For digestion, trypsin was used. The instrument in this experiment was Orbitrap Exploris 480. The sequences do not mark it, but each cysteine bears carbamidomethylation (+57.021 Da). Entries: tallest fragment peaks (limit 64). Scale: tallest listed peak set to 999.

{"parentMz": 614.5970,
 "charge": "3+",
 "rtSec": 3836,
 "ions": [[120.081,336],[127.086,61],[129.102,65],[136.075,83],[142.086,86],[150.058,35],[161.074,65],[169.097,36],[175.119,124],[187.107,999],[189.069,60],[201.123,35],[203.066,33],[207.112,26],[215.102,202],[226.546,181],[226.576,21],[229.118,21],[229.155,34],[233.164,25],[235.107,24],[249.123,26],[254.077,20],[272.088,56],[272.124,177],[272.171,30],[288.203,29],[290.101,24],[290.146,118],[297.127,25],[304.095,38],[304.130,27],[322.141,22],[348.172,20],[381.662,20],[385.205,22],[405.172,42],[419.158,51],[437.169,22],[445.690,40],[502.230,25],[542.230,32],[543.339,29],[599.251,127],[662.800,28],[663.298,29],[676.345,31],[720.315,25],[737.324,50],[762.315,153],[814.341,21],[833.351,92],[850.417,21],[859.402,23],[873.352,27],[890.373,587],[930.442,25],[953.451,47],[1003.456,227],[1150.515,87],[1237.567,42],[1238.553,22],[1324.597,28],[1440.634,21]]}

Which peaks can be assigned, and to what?
y1 = 175.119; y2 = 290.146; y3 = 405.172; y4 = 542.230; y5 = 599.251; y6 = 762.315; y6++ = 381.662; y7 = 833.351; y8 = 890.373; y8++ = 445.690; y9 = 1003.456; y9++ = 502.230; y10 = 1150.515; y11 = 1237.567; y12 = 1324.597; y12++ = 662.800; y13++ = 720.315; y15++ = 814.341; b2 = 215.102; b3 = 272.124; y8-NH3 = 873.352; a2 = 187.107; internal-GM-CO = 161.074; internal-GM = 189.069; internal-DS = 203.066; internal-SF-CO = 207.112; internal-SF = 235.107; internal-GMD = 304.095; internal-SSF-H2O = 304.130; internal-SSF = 322.141; internal-DSSF = 437.169; Imm-F = 120.081; Imm-Y = 136.075; y12++ iso1 = 663.298

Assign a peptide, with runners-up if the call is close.
DVGMDSSFIGAYGHDDR
Certainty: near certain, 99%

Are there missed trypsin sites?
Zero.

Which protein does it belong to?
M18 family aminopeptidase (Ferpe_0782, H9UBK6), residues 231 to 247.